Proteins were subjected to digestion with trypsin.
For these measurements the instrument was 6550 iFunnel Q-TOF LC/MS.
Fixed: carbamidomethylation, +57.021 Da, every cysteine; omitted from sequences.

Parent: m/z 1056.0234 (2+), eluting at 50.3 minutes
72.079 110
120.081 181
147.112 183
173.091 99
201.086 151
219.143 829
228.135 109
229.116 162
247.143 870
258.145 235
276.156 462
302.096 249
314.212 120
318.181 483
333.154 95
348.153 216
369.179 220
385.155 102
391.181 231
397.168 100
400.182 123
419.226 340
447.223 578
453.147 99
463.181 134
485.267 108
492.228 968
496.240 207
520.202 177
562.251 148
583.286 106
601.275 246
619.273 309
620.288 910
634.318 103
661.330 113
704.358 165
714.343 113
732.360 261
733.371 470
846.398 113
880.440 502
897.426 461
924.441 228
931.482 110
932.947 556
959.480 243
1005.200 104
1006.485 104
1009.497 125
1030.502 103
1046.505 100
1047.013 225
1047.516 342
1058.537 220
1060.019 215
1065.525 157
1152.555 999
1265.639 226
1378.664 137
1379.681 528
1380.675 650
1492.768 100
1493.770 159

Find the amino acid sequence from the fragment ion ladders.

With a charge of 2+, the precursor at m/z 1056.0234 amounts to 2110.032 Da as a neutral molecule.

y series | from C-terminus | start H2O + H+ (19.018):
y1 147.112: +128.094 = K
y2 276.156: +129.044 = E
y3 391.181: +115.025 = D
y4 492.228: +101.047 = T
y5 620.288: +128.060 = Q
y6 733.371: +113.083 = L/I
y7 880.440: +147.069 = F
y9 1065.525: +185.085 = maybe A + N, or G + Q; order not shown
y10 1152.555: +87.030 = S
y11 1265.639: +113.084 = L/I
y12 1379.681: +114.042 = N
y13 1492.768: +113.087 = L/I
Difference between MH+ and the last y ion: 618.27 = an unread stretch

Stepping through the b ions from the N-terminus, beginning from a proton (1.007):
b2 247.143: +246.136 = maybe F + V; order not shown
b3 318.181: +71.038 = A
b4 447.223: +129.042 = E
b5 562.251: +115.028 = tentatively D
b6 619.273: +57.022 = G
b7 732.360: +113.087 = L/I
b8 846.398: +114.038 = N
b9 959.480: +113.082 = L/I
b10 1046.505: +87.025 = S
b 1378.664: +332.159 = an unread stretch

Reading, N- to C-terminus: [gap 246.136]AE[gap 115.028]GLNLS[gap 185.085]FLQTDEK (unresolved stretches are given as masses). L is written for L/I.

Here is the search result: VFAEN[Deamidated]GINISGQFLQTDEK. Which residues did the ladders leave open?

246.136 = VF (calculated 246.137)
115.028 = N[Deamidated] (calculated 115.027)
185.085 = GQ (calculated 185.080)
Whole peptide: calculated 2110.022 Da, measured 2110.032.

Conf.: 0.90
Marked peaks: immonium V 72.079, immonium F 120.081, y_1 147.112, internal AE-CO 173.091, internal AE 201.086, internal IN 228.135, b_2 247.143, y_2-H2O 258.145, y_2 276.156, internal EN[Deamidated]G 302.096, b_3 318.181, internal GQF 333.154, internal FAE 348.153, y_3 391.181, internal N[Deamidated]GIN 400.182, a_4 419.226, b_4 447.223, internal FAEN[Deamidated] 463.181, y_4 492.228, b_5 562.251, b_6 619.273, y_5 620.288, a_7 704.358, b_7-H2O 714.343, b_7 732.360, y_6 733.371, b_8 846.398, y_7 880.440, y_16^2+ 897.426, y_17-NH3^2+ 924.441, a_9 931.482, y_17^2+ 932.947, b_9 959.480, y_18^2+ 1006.485, b_10 1046.505, parent-H2O^2+ 1047.013, parent-NH3^2+ 1047.516, y_9 1065.525, y_10 1152.555, y_11 1265.639, b_13 1378.664, y_12 1379.681, y_12 13C 1380.675, y_13 1492.768, y_13 13C 1493.770